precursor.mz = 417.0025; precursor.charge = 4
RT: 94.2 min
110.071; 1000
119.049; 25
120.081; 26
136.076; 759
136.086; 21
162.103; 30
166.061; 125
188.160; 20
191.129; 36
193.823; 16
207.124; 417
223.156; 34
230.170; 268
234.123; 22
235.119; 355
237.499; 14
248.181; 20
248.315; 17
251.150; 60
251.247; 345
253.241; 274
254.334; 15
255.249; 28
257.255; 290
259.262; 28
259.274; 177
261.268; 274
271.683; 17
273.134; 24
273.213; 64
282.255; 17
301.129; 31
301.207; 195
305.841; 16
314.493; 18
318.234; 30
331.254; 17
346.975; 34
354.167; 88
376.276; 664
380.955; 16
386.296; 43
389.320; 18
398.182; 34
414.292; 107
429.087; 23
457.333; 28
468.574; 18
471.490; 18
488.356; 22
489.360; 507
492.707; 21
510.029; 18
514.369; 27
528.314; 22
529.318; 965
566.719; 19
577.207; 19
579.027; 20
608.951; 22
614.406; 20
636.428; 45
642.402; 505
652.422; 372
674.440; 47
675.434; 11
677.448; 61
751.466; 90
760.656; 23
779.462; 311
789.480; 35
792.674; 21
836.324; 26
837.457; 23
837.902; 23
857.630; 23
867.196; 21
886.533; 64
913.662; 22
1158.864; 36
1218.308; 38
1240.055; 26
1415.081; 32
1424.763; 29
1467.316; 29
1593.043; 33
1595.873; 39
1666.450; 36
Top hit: (+229.16)-AIDLHPHYLK(+229.16) 99%
Modified residues: a TMT 6/10/11-plex tag on the N-terminus and a TMT 6/10/11-plex tag on K10
Elemental formula: C73[13C]8H127N17[15N]2O18
Error: -0.4 ppm
Share of listed intensity explained: 70%
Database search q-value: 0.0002
Protein: Tetratricopeptide repeat protein 1 (MGAL_10B065213, A0A8B6CXF5)
Position in protein: 201-210
Species: Mytilus galloprovincialis
Measured neutral mass: 1663.981 Da
Stretches of unproven order: none
Labelled peaks: 376.276 = y(1); 489.360 = y(2); 652.422 = y(3); 789.480 = y(4); 886.533 = y(5); 301.207 = b(1); 414.292 = b(2); 529.318 = b(3); 642.402 = b(4); 779.462 = b(5); 273.213 = a(1); 386.296 = a(2); 614.406 = a(4); 751.466 = a(5); 207.124 = HP-CO internal; 223.156 = LH-CO internal; 235.119 = HP internal; 251.150 = LH internal; 273.134 = HY-CO internal; 301.129 = HY internal; 398.182 = PHY internal; 110.071 = H immonium; 136.076 = Y immonium; 230.170 = intact tag

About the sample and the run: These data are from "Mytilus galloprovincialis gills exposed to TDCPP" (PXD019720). The biological material was derived from Mytilus galloprovincialis. Mediterranean mussels were exposed for 7 and 28 days to seawater (control), an acetone solvent control, or 10 µg/L of the flame retardant TDCPP, and their gill proteomes were compared. Gill protein pools from the six treatments were labelled with TMT 6-plex, with one pool per treatment in each of three multiplexed experiments. Each experiment was split into eight high-pH reversed-phase fractions. Experimental condition: run type: fraction series; material: gills; mixed conditions: control, solvent control (acetone) and TDCPP 10 µg/L at 7 and 28 days; extract: high pH reversed-phase peptide fraction; fraction: fraction 6. Protease for the digest: trypsin. Spectra from LTQ Orbitrap Elite.